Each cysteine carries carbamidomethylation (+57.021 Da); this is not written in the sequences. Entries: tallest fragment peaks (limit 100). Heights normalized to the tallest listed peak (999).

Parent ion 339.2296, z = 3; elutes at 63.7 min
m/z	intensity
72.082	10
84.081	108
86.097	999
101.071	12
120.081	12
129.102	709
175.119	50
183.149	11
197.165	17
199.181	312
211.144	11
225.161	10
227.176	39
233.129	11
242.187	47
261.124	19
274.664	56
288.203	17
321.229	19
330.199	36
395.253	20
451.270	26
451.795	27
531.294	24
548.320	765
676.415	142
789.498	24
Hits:
  LIIKPYLR, probability 99%
Precursor error: +7.8 ppm
Bond coverage: 7 of 7
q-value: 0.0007
From protein: DnaJ homolog subfamily C member 11 (DNAJC11, Q9NVH1)
Protein positions: 406-413
Species: Homo sapiens
Observed mass: 1014.667 Da
Residues whose order the peaks leave open: none
Annotation:
y1: 175.119
y2: 288.203
y3: 451.270
y4: 548.320
y4 2+: 274.664
y5: 676.415
y6: 789.498
y6 2+: 395.253
y7 2+: 451.795
b2: 227.176
y4-NH3: 531.294
y5-NH3 2+: 330.199
a2: 199.181
int PY-CO: 233.129
int IK: 242.187
int PY: 261.124
imm(K-NH3): 84.081
imm(L/I): 86.097

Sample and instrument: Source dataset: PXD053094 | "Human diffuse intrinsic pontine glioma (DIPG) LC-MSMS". The sample is from Homo sapiens. Recorded for this sample: material: anti-Flag immunoprecipitate from whole-cell lysate; extract: Flag affinity pull-down, SDS-PAGE gel bands. Digestion protease: trypsin. The spectra come from Q Exactive HF, and fragmentation was by HCD.